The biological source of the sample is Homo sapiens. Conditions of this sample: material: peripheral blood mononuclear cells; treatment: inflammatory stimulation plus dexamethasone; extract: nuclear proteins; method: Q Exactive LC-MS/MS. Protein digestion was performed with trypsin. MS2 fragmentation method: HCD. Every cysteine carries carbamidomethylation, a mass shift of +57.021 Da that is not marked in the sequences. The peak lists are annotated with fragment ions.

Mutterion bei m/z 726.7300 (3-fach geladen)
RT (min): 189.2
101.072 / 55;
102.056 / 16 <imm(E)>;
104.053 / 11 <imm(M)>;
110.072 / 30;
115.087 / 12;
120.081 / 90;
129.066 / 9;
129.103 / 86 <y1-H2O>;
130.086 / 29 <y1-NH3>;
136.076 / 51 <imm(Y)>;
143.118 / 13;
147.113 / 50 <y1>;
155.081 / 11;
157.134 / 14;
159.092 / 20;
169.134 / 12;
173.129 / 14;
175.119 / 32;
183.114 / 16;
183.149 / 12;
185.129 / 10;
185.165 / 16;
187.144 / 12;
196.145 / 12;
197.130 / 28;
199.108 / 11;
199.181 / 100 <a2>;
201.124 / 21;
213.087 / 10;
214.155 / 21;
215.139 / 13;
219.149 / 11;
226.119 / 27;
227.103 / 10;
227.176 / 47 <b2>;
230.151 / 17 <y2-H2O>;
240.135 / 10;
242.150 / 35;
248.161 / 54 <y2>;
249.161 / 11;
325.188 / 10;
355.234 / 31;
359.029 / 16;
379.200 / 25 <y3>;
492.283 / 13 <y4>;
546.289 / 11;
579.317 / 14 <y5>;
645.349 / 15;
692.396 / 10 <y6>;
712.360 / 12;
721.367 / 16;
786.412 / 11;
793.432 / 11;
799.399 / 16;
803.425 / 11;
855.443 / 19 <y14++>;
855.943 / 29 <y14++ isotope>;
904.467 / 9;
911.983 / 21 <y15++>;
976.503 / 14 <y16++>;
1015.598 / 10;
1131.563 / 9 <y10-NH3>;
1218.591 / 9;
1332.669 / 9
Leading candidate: LLQ(+0.98)IIERYPEETLSLMTK
Est. probability: 0.85
Alternative assignments: LLQIIERYPEETLSLMTK with an M+1 precursor [0.15]
Deamidation and a 13C precursor both add about 1 Da.
PTMs: deamidation on Q3
Formula: C98H164N22O31S
Error: +1.3 ppm
Intensity explained: 44%
Protein: DNA-dependent protein kinase catalytic subunit (PRKDC, P78527)
Residues: 3468-3485
Taxon: Homo sapiens
Order not fixed by the main ion series: I5-T12